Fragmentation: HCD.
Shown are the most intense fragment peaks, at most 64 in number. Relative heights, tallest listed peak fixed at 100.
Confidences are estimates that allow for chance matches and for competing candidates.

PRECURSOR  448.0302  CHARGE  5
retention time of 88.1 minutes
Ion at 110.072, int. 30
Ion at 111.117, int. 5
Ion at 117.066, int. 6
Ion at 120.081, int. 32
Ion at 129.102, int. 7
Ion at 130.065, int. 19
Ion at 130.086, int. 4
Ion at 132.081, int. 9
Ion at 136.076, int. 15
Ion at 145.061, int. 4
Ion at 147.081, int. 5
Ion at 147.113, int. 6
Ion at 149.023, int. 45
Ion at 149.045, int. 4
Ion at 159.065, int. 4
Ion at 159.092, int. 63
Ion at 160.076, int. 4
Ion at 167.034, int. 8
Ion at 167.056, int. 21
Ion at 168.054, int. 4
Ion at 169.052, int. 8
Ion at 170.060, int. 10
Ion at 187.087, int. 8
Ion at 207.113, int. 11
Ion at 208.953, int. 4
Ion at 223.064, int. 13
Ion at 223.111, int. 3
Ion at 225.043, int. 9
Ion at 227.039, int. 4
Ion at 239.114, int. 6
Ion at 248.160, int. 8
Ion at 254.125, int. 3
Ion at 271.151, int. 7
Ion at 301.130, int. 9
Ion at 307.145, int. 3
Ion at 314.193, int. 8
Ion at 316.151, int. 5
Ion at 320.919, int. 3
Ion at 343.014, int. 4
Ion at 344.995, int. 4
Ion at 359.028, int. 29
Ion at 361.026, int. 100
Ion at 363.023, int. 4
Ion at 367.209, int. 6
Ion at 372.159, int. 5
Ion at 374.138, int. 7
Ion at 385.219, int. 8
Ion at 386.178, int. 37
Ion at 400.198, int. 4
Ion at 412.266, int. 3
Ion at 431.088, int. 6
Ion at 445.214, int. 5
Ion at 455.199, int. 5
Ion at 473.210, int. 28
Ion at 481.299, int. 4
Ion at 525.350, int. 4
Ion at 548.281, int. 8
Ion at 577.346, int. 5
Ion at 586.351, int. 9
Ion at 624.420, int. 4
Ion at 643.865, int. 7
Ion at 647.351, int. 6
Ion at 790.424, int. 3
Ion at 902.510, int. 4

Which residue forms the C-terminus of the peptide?
Lysine, written K.

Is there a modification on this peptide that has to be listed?
No, there is none to report.

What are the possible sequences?
RNDSWGSFDLRAAIVYHTK
Match confidence: confident, 99%
Not ruled out: -

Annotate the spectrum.
imm H = 110.072 | internal GS-CO = 117.066 | imm F = 120.081 | y1-H2O = 129.102 | y1-NH3 = 130.086 | imm Y = 136.076 | internal GS = 145.061 | y1 = 147.113 | imm W = 159.092 | internal HT = 239.114 | y2 = 248.160 | b2-NH3 = 254.125 | b2 = 271.151 | internal YH = 301.130 | y3-H2O = 367.209 | y3 = 385.219 | b3 = 386.178 | internal VYH = 400.198 | internal LRAA = 412.266 | a4 = 445.214 | b4-H2O = 455.199 | b4 = 473.210 | y4 = 548.281 | y10-H2O²⁺ = 577.346 | y10²⁺ = 586.351 | y11²⁺ = 643.865 | y5 = 647.351 | y8 = 902.510